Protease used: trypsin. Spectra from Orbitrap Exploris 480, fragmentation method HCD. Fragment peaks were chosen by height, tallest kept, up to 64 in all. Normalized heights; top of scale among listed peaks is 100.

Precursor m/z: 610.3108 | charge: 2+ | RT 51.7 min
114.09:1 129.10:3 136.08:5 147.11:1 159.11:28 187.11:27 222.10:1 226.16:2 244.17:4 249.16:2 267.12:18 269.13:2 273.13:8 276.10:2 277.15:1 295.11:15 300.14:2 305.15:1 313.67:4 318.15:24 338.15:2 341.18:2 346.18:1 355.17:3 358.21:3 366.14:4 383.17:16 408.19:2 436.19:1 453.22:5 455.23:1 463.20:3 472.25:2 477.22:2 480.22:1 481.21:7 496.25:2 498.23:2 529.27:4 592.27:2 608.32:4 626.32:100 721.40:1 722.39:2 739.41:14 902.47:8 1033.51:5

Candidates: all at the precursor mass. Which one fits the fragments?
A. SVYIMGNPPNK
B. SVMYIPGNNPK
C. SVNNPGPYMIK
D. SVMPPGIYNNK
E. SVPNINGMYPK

B
Tally of matched b and y ions: 6 for A, 13 for B, 3 for C, 5 for D and 5 for E.

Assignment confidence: confident, 99%
Annotation: 147.11 y1+ | 244.17 y2+ | 358.21 y3+ | 472.25 y4+ | 529.27 y5+ | 626.32 y6+ | 313.67 y6++ | 739.41 y7+ | 902.47 y8+ | 1033.51 y9+ | 187.11 b2+ | 318.15 b3+ | 481.21 b4+ | 129.10 y1-H2O+ | 226.16 y2-H2O+ | 341.18 y3-NH3+ | 455.23 y4-NH3+ | 305.15 y6-NH3++ | 722.39 y7-NH3+ | 300.14 b3-H2O+ | 463.20 b4-H2O+ | 159.11 a2+ | 453.22 a4+ | 249.16 int. YI-CO | 267.12 int. MY-CO | 269.13 int. PGN | 277.15 int. YI | 295.11 int. MY | 383.17 int. PGNN | 408.19 int. MYI | 480.22 int. PGNNP | 136.08 Imm-Y